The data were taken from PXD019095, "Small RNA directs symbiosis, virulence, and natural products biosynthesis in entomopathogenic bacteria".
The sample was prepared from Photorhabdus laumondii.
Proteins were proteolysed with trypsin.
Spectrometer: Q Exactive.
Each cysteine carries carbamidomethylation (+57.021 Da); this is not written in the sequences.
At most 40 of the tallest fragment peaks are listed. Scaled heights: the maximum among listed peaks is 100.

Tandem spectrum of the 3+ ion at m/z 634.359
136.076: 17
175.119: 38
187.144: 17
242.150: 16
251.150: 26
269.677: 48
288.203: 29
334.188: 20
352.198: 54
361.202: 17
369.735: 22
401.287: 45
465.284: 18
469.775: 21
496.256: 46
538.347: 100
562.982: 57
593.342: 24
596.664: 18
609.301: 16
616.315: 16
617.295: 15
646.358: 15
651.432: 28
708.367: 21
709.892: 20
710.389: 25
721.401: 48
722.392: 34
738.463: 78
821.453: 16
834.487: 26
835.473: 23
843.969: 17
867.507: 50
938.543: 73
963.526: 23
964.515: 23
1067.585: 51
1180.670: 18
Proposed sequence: LTHLQQLEAESIHIIR - almost certain
Molecular formula: C84H141N25O25
Bonds covered: 15 of 15
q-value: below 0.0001
Protein: Sulfate adenylyltransferase subunit 2 (cysD, Q7N8L1)
Species: Photorhabdus laumondii
Residues the ladder does not order: none
Ion assignments: y1 175.119 | a2 187.144 | int. LQ 242.150 | int. HL 251.150 | y4++ 269.677 | y2 288.203 | b3-H2O 334.188 | b3 352.198 | b6++ 361.202 | y6++ 369.735 | y3 401.287 | b4 465.284 | y8++ 469.775 | y4 538.347 | y14+++ 562.982 | b5 593.342 | y15+++ 596.664 | y11-NH3++ 646.358 | y5 651.432 | y12-H2O++ 709.892 | y12-NH3++ 710.389 | b6 721.401 | b6 13C 722.392 | y6 738.463 | b7 834.487 | y14++ 843.969 | y7 867.507 | y8 938.543 | b8 963.526 | b8 13C 964.515 | y9 1067.585 | y10 1180.670